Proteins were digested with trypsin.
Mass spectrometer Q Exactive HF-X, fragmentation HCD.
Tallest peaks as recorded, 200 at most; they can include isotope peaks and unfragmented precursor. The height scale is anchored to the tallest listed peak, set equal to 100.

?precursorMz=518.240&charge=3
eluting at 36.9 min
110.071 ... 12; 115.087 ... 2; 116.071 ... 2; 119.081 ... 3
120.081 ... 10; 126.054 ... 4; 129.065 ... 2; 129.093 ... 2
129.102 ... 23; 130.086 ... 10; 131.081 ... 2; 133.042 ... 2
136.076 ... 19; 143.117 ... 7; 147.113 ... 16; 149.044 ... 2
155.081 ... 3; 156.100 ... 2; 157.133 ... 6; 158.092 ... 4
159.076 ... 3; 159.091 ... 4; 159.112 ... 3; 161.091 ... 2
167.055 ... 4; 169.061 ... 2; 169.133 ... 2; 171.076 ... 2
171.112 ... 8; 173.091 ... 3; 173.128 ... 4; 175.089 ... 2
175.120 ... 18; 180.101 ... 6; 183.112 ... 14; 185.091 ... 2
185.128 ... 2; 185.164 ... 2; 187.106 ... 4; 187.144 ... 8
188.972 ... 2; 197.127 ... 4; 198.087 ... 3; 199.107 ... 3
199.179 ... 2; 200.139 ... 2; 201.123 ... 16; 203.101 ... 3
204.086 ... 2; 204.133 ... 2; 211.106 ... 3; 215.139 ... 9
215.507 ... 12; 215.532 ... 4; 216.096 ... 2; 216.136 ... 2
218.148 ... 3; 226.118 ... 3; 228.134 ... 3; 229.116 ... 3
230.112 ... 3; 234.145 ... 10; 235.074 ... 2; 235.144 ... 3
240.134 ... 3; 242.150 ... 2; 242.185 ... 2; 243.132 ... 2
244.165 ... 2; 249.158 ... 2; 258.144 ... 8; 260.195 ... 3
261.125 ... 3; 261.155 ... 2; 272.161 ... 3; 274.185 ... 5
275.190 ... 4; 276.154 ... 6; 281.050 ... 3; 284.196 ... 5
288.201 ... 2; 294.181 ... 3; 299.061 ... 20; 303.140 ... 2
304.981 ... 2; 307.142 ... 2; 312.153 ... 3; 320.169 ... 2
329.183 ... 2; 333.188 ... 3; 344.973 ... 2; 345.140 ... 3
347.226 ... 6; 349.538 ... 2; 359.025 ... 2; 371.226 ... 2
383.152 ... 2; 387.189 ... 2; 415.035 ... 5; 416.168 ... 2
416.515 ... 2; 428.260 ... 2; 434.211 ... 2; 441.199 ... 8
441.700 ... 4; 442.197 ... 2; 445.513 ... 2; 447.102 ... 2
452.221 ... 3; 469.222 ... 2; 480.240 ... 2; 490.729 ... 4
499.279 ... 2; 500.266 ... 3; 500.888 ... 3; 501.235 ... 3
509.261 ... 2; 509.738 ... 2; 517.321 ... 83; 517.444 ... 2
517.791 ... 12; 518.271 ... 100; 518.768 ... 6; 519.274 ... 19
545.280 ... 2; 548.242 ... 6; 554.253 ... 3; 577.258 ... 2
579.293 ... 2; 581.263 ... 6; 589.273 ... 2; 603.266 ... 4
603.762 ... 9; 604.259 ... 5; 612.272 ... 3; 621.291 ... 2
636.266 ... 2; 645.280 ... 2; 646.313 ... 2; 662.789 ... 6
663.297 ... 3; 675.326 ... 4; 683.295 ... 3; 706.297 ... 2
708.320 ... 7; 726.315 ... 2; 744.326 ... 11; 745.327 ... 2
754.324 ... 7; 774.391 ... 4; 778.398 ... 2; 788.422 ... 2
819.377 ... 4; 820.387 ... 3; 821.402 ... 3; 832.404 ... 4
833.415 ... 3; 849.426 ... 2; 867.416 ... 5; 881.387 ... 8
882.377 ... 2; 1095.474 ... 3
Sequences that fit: {"EVTQDVHYENYR": "very strong"}
Calculated mass: 1551.6954 Da
Intensity explained: 20%
Residues whose order the peaks leave open: E1-V2, N10-Y11
Fragment matches: 110.071 = imm H | 136.076 = imm Y | 158.092 = y1-NH3 | 175.120 = y1 | 201.123 = a2 | 211.106 = b2-H2O | 229.116 = b2 | 312.153 = b3-H2O | 320.169 = y2-H2O | 345.140 = internal TQD | 434.211 = y3-H2O | 441.199 = y6^2 | 441.700 = y6^2 13C | 442.197 = y10^3 | 452.221 = y3 | 490.729 = y7^2 | 548.242 = y8^2 | 581.263 = y4 | 603.266 = y9-H2O^2 | 603.762 = y9-NH3^2 | 604.259 = y9-NH3^2 13C | 612.272 = y9^2 | 662.789 = y10^2 | 663.297 = y10^2 13C | 726.315 = y5-H2O | 744.326 = y5 | 745.327 = y5 13C | 881.387 = y6 | 1095.474 = y8